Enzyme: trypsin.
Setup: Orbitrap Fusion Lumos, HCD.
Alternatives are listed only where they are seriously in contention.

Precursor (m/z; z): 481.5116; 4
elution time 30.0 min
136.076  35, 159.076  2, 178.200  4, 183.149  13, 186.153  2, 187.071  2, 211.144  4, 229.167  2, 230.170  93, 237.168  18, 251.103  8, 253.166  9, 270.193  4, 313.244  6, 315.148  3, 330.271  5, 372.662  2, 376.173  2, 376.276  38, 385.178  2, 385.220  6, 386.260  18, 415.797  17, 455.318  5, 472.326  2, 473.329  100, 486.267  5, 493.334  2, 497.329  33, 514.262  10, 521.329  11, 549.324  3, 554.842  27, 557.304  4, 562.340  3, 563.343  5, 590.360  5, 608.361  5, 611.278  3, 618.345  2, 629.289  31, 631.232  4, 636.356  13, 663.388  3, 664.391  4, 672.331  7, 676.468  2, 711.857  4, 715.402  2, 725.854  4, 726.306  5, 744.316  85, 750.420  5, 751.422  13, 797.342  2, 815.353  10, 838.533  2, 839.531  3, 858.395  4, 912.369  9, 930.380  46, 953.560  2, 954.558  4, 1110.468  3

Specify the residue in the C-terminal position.
Lysine, K.

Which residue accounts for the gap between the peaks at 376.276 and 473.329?
The peaks are 97.053 apart, matching proline (P) with residue mass 97.053.

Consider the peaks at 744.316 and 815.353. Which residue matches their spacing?
The spacing of 71.037 matches alanine (A), whose residue mass is 71.037.

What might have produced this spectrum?
  LRDEDDADYK[+229.1629]PK[+229.1629] (prob. 99%)

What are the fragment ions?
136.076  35 imm(Y), 159.076  2 int DA-CO, 178.200  4 unassigned, 183.149  13 unassigned, 186.153  2 unassigned, 187.071  2 int DA, 211.144  4 unassigned, 229.167  2 unassigned, 230.170  93 whole tag, 237.168  18 y2^2, 251.103  8 unassigned, 253.166  9 b2-NH3, 270.193  4 b2, 313.244  6 unassigned, 315.148  3 b5^2, 330.271  5 unassigned, 372.662  2 b6^2, 376.173  2 unassigned, 376.276  38 y1, 385.178  2 unassigned, 385.220  6 b3, 386.260  18 unassigned, 415.797  17 y3^2, 455.318  5 y2-H2O, 472.326  2 unassigned, 473.329  100 y2, 486.267  5 a4, 493.334  2 int YK[+229.1629]-CO, 497.329  33 y4^2, 514.262  10 b4, 521.329  11 int YK[+229.1629], 549.324  3 unassigned, 554.842  27 y5^2, 557.304  4 unassigned, 562.340  3 unassigned, 563.343  5 unassigned, 590.360  5 y6^2, 608.361  5 unassigned, 611.278  3 b5-H2O, 618.345  2 unassigned, 629.289  31 b5, 631.232  4 unassigned, 636.356  13 int DYK[+229.1629], 663.388  3 unassigned, 664.391  4 unassigned, 672.331  7 unassigned, 676.468  2 unassigned, 711.857  4 unassigned, 715.402  2 unassigned, 725.854  4 b10^2, 726.306  5 b6-H2O, 744.316  85 b6, 750.420  5 unassigned, 751.422  13 unassigned, 797.342  2 b7-H2O, 815.353  10 b7, 838.533  2 unassigned, 839.531  3 unassigned, 858.395  4 unassigned, 912.369  9 b8-H2O, 930.380  46 b8, 953.560  2 unassigned, 954.558  4 unassigned, 1110.468  3 unassigned